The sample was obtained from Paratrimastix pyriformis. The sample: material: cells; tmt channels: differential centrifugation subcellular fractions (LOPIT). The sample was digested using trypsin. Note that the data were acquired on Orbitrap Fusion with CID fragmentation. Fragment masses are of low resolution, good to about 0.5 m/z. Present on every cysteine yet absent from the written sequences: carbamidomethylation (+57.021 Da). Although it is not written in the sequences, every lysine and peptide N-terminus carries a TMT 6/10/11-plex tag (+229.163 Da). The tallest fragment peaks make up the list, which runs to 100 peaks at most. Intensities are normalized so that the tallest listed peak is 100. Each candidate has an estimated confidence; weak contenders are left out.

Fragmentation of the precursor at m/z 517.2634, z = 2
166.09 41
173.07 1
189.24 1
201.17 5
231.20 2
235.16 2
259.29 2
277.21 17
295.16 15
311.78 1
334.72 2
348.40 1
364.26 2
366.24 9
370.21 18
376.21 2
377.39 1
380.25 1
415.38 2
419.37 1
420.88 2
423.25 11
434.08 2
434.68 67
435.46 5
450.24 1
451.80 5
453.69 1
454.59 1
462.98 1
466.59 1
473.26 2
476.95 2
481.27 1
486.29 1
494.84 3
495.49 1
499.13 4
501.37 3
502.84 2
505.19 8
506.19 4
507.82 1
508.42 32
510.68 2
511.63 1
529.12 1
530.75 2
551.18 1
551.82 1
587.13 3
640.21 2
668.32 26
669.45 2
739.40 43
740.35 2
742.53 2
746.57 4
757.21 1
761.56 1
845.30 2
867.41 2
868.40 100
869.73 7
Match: GFAYAEF [very strong, 98%]
Molecular formula: C48[13C]4H69N8[15N]O13; Error: +0.3 ppm; Intensity explained: 60%; Source protein: Nucleolin S homeolog (PAPYR_8034, A0ABQ8UBH7); Residues: 303-309; Taxon: Paratrimastix pyriformis; Measured neutral mass: 1032.512 Da
Identified fragments:
166.09	y1 +F
295.16	y2 +E
366.24	y3 +A
505.19	b3 +GFA
668.32	b4 +Y
739.40	b5 +A
868.40	b6 +E
277.21	y2-H2O
508.42	parent-H2O^2
669.45	b4 iso1
740.35	b5 iso1